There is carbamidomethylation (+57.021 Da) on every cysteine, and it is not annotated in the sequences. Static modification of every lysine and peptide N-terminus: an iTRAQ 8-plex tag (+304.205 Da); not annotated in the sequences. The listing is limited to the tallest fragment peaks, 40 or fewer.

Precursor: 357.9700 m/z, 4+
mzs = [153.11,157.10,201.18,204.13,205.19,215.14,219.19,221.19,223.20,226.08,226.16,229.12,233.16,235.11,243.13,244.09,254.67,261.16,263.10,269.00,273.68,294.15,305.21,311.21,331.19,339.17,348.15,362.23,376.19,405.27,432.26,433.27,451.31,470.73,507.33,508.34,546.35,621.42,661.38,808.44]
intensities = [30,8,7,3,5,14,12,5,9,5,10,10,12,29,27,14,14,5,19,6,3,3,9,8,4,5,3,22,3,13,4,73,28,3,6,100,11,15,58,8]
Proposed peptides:
#1 GAIDFLGK 99%
PTMs: only the fixed ones
Elemental formula: C52[13C]14H109N15[15N]2O17
Theoretical neutral mass: 1427.8598 Da
Precursor mass error: -6.2 ppm
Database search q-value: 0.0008
Taxon: Phaeodactylum tricornutum
Precursor neutral mass: 1427.851 Da
Assigned peaks:
| m/z | ion |
|---|---|
| 226.16 | y1²⁺ |
| 229.12 | internal ID |
| 233.16 | internal FL-CO |
| 235.11 | internal DF-CO |
| 254.67 | y2²⁺ |
| 261.16 | internal FL |
| 263.10 | internal DF |
| 305.21 | tag ion |
| 311.21 | y3²⁺ |
| 362.23 | b1 |
| 376.19 | internal IDF |
| 405.27 | a2 |
| 433.27 | b2 |
| 451.31 | y1 |
| 508.34 | y2 |
| 546.35 | b3 |
| 621.42 | y3 |
| 661.38 | b4 |
| 808.44 | b5 |

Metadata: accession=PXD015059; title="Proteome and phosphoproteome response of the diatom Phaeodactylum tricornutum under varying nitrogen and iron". Sample source (organism): Phaeodactylum tricornutum. Protein digestion was performed with trypsin. The mass spectrometer was LTQ Orbitrap Velos.